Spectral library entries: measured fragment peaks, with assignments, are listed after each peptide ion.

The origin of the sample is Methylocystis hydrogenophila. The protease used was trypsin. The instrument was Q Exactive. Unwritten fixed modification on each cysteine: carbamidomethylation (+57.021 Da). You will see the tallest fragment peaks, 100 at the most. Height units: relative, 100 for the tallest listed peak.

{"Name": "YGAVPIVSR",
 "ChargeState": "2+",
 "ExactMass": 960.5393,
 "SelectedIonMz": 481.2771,
 "mz_array": [69.071, 70.066, 72.082, 74.061, 84.045, 84.081, 86.097, 87.056, 101.071, 102.055, 104.053, 110.072, 116.071, 119.049, 120.081, 126.055, 129.102, 130.065, 130.086, 132.081, 136.076, 141.102, 143.118, 147.113, 148.076, 157.134, 158.093, 159.092, 169.134, 170.117, 171.113, 172.072, 173.092, 173.128, 175.119, 183.149, 185.165, 187.087, 187.108, 189.087, 193.097, 197.128, 200.139, 201.123, 207.113, 211.144, 215.140, 216.114, 217.082, 221.092, 226.155, 228.134, 233.060, 233.166, 244.108, 244.166, 247.108, 249.122, 261.159, 262.151, 264.134, 286.182, 292.129, 294.182, 310.211, 327.701, 331.198, 344.192, 346.177, 361.220, 363.203, 376.227, 380.690, 391.197, 401.211, 424.754, 474.303, 490.304, 532.289, 553.346, 554.333, 571.356, 573.324, 654.394, 660.334, 670.424, 702.365, 717.367, 727.409, 741.462, 751.447, 798.484, 849.433],
 "intensity_array": [1.1, 20.0, 13.4, 1.6, 2.7, 5.9, 35.6, 1.5, 1.5, 2.9, 2.6, 3.7, 1.3, 1.1, 11.3, 1.8, 8.9, 1.3, 2.4, 1.3, 34.9, 1.4, 8.0, 5.0, 1.9, 2.1, 1.3, 1.9, 1.2, 1.0, 1.7, 1.3, 1.2, 2.3, 7.1, 7.7, 1.7, 1.3, 1.2, 1.2, 4.9, 1.1, 1.8, 1.6, 1.6, 7.5, 1.6, 1.8, 1.3, 41.5, 1.4, 2.3, 2.8, 6.6, 1.8, 5.0, 3.8, 2.1, 1.4, 1.6, 1.1, 15.6, 67.7, 1.3, 2.2, 1.9, 2.2, 1.6, 1.8, 4.1, 13.2, 7.6, 1.7, 2.6, 1.2, 5.4, 3.8, 1.2, 1.8, 1.6, 3.3, 100.0, 2.0, 2.9, 1.4, 7.5, 7.2, 2.7, 1.3, 7.5, 8.9, 10.7, 5.6],
 "ann": ["", "P immonium", "V immonium", "", "", "", "L/I immonium", "", "", "", "", "", "", "", "", "", "", "", "", "", "Y immonium", "", "AV-CO internal", "", "", "", "y1-NH3", "", "VP-CO internal", "", "AV internal", "", "", "", "y1", "PI-CO internal", "", "", "VS internal", "", "a2", "VP internal", "", "", "", "PI internal", "", "", "", "b2", "", "GAV internal", "", "", "", "", "", "", "", "y2", "a3", "y5++", "b3", "", "VPI internal", "", "", "y3-NH3", "", "y3", "a4", "", "", "b4", "", "", "y4", "", "", "y5-H2O", "y5-NH3", "y5", "", "", "", "y6", "", "", "", "y7", "", "y8", ""]}
Conf.: high, 99%

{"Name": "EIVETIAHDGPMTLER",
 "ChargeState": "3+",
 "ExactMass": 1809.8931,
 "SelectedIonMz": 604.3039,
 "mz_array": [129.066, 129.102, 130.086, 136.076, 147.113, 159.076, 159.092, 169.134, 170.118, 171.113, 173.129, 175.119, 181.109, 183.149, 185.165, 187.144, 197.129, 199.108, 199.181, 200.139, 201.124, 209.104, 213.087, 215.139, 219.150, 225.124, 229.118, 231.098, 233.165, 243.134, 244.133, 253.093, 261.159, 262.139, 296.198, 304.162, 308.161, 312.155, 324.131, 324.191, 326.171, 330.166, 341.217, 342.204, 344.183, 373.697, 417.247, 425.239, 480.217, 482.254, 490.277, 498.231, 517.593, 518.296, 519.236, 524.284, 528.251, 531.284, 534.268, 538.266, 546.252, 552.296, 563.770, 595.292, 596.304, 618.320, 620.312, 649.331, 651.344, 661.832, 667.306, 670.835, 706.314, 717.344, 722.350, 722.879, 723.376, 726.351, 735.356, 746.388, 766.374, 775.887, 782.402, 784.891, 786.409, 803.408, 823.397, 828.452, 835.430, 841.442, 900.422, 918.434, 942.515, 946.506, 948.516, 995.497, 1055.494, 1057.514, 1063.542, 1126.533],
 "intensity_array": [11.5, 11.0, 6.0, 8.3, 12.7, 2.9, 3.2, 2.9, 5.9, 3.9, 3.0, 18.7, 3.5, 5.0, 4.6, 11.1, 35.7, 3.1, 3.7, 3.3, 20.5, 12.7, 8.3, 100.0, 3.5, 8.8, 24.9, 5.5, 4.1, 21.9, 3.1, 6.7, 2.8, 8.4, 6.3, 3.8, 3.0, 8.4, 7.6, 14.5, 6.9, 12.7, 3.0, 3.1, 4.3, 3.3, 6.5, 5.3, 3.2, 5.1, 4.3, 8.0, 3.1, 13.2, 5.5, 3.7, 52.7, 3.0, 3.2, 6.1, 3.4, 10.8, 40.9, 19.5, 4.8, 6.5, 18.3, 6.9, 4.0, 6.5, 3.9, 59.1, 3.2, 12.0, 7.3, 3.5, 3.6, 36.0, 53.1, 12.7, 4.4, 6.6, 3.1, 58.6, 7.0, 52.1, 4.0, 2.9, 8.4, 3.2, 4.0, 49.0, 2.9, 7.3, 7.3, 3.6, 30.5, 4.7, 9.7, 22.0],
 "ann": ["", "", "", "", "", "", "", "", "", "", "", "y1", "AH-CO internal", "", "", "", "", "", "", "", "VE-CO internal", "AH internal", "ET-H2O internal", "a2", "", "b2-H2O", "VE internal", "ET internal", "", "b2", "", "HD internal", "", "", "", "y2", "", "VET-H2O internal", "AHD internal", "b3-H2O", "ETI-H2O internal", "VET internal", "", "b3", "ETI internal", "y6++", "y3", "", "", "", "", "", "", "y4", "", "", "y9++", "", "", "", "", "", "y10++", "", "", "", "y11++", "y5", "", "y12-H2O++", "", "y12++", "", "", "", "", "", "y13-H2O++", "y13++", "y6", "", "y14-H2O++", "", "y14++", "", "y7", "", "", "", "", "y8-H2O", "y8", "", "", "", "", "y9", "", "", "y10"]}
Conf.: high, 99%

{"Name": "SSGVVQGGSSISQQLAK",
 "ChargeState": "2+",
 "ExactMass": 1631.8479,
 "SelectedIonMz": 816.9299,
 "mz_array": [126.053, 126.063, 129.100, 130.084, 141.100, 147.110, 157.059, 157.095, 167.115, 169.097, 169.110, 170.098, 175.119, 195.113, 214.082, 218.150, 228.134, 232.093, 238.152, 244.126, 246.181, 255.146, 256.162, 266.150, 272.169, 285.156, 286.137, 303.166, 313.150, 331.161, 331.229, 335.205, 343.195, 344.178, 360.222, 361.204, 363.202, 385.207, 394.206, 402.236, 412.219, 414.195, 418.263, 430.230, 431.227, 440.214, 442.191, 459.215, 459.290, 539.280, 540.273, 545.307, 554.279, 557.292, 558.286, 571.302, 572.294, 575.338, 587.346, 593.314, 602.315, 634.329, 635.297, 652.358, 653.353, 670.374, 674.278, 674.383, 683.823, 693.367, 723.341, 732.348, 745.347, 771.335, 780.875, 787.465, 790.386, 798.468, 799.456, 808.395, 874.503, 961.533, 971.462, 1018.551, 1057.557, 1058.521, 1075.573, 1115.521, 1172.528, 1185.621, 1186.606, 1203.634, 1269.587, 1302.702, 1348.637, 1349.615, 1366.640, 1445.682, 1446.690, 1463.692],
 "intensity_array": [12.7, 1.7, 7.9, 2.2, 52.5, 4.3, 1.6, 2.2, 4.6, 47.9, 2.7, 3.0, 4.3, 13.5, 11.6, 4.4, 7.2, 14.0, 2.5, 2.6, 3.5, 3.1, 2.6, 19.3, 2.7, 3.7, 2.3, 27.4, 6.7, 34.7, 4.4, 2.3, 2.8, 2.4, 2.3, 2.1, 6.2, 2.2, 2.6, 5.9, 4.6, 1.9, 2.0, 11.8, 2.3, 1.8, 1.7, 1.9, 4.6, 2.7, 2.8, 2.3, 2.6, 2.2, 4.5, 1.7, 3.4, 1.7, 2.8, 4.8, 2.7, 2.1, 20.9, 2.1, 2.0, 2.2, 3.2, 12.6, 96.5, 39.5, 1.8, 100.0, 1.7, 6.0, 45.5, 4.4, 1.9, 4.2, 9.7, 7.7, 6.8, 5.9, 2.3, 11.3, 2.2, 2.2, 49.7, 2.4, 7.8, 3.3, 18.2, 23.9, 36.2, 17.4, 3.1, 3.0, 39.4, 3.5, 3.6, 57.2],
 "ann": ["", "", "", "y1-NH3", "", "y1", "b2-H2O", "", "", "", "", "", "", "", "b3-H2O", "y2", "", "b3", "", "", "", "", "", "", "", "VQG internal", "", "a4", "b4-H2O", "b4", "y3", "", "SGVV internal", "", "", "", "", "", "", "a5", "b5-H2O", "", "", "b5", "", "", "", "", "y4", "", "b6-H2O", "", "", "", "b6", "", "", "", "y5", "y12-H2O++", "y12++", "", "", "", "", "", "", "y6", "", "", "", "", "", "", "", "y7", "", "", "", "", "y8", "y9", "", "y10", "y11-H2O", "", "y11", "", "", "y12-H2O", "y12-NH3", "y12", "", "y13", "", "", "", "", "", ""]}
Conf.: high, 99%

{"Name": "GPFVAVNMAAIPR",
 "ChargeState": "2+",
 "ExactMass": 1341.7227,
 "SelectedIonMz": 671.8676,
 "mz_array": [110.072, 115.087, 120.081, 127.087, 129.102, 130.065, 130.086, 136.076, 143.118, 147.113, 155.081, 159.092, 171.113, 175.119, 183.113, 209.128, 217.134, 219.149, 223.156, 225.160, 226.119, 229.154, 245.128, 247.144, 251.150, 254.150, 255.145, 262.155, 272.172, 274.155, 280.165, 284.139, 285.155, 302.150, 316.202, 317.127, 319.177, 328.165, 344.197, 345.192, 355.213, 356.196, 373.185, 373.224, 385.256, 388.165, 399.240, 401.218, 415.235, 416.195, 427.232, 440.690, 444.261, 455.269, 456.294, 472.255, 487.234, 501.276, 526.301, 527.331, 543.330, 553.313, 558.268, 569.273, 571.325, 629.280, 654.346, 658.371, 668.346, 700.310, 755.391, 772.414, 783.381, 799.378, 871.482, 882.455, 925.492, 942.519, 958.477, 1041.588, 1188.655],
 "intensity_array": [6.4, 1.4, 25.4, 30.1, 1.7, 1.9, 1.1, 2.1, 2.4, 1.6, 52.7, 2.0, 2.4, 6.0, 1.1, 1.8, 8.4, 5.6, 1.9, 1.1, 3.7, 1.0, 7.6, 2.2, 1.2, 1.2, 5.5, 4.1, 33.8, 13.9, 1.1, 5.3, 1.2, 60.4, 1.5, 1.1, 2.0, 2.0, 4.4, 8.9, 1.4, 5.0, 6.3, 30.5, 8.0, 2.8, 4.0, 11.9, 2.4, 1.2, 6.0, 1.1, 13.1, 1.8, 10.2, 13.8, 1.6, 1.2, 2.7, 20.1, 5.7, 1.7, 3.1, 2.3, 4.5, 1.2, 3.3, 16.3, 1.9, 1.1, 1.7, 53.0, 1.4, 1.6, 58.6, 1.2, 1.5, 100.0, 1.1, 32.9, 14.0],
 "ann": ["", "", "F immonium", "a2", "", "", "", "", "VA-CO internal", "", "b2", "", "VA internal", "y1", "", "", "PF-CO internal", "FV-CO internal", "", "", "", "", "PF internal", "FV internal", "", "", "y2-NH3", "", "y2", "a3", "", "b3-H2O", "AVN internal", "b3", "", "NMA internal", "", "", "PFV internal", "", "", "", "", "a4", "y3", "NMAA internal", "", "b4", "PFVA internal", "AVNM internal", "", "", "a5", "", "y4", "b5", "", "", "", "y5", "a6", "b6-H2O", "", "", "b6", "", "", "y6", "b7-NH3", "", "y7-NH3", "y7", "", "b8-NH3", "y8", "", "y9-NH3", "y9", "b10", "y10", "y11"]}
Conf.: high, 99%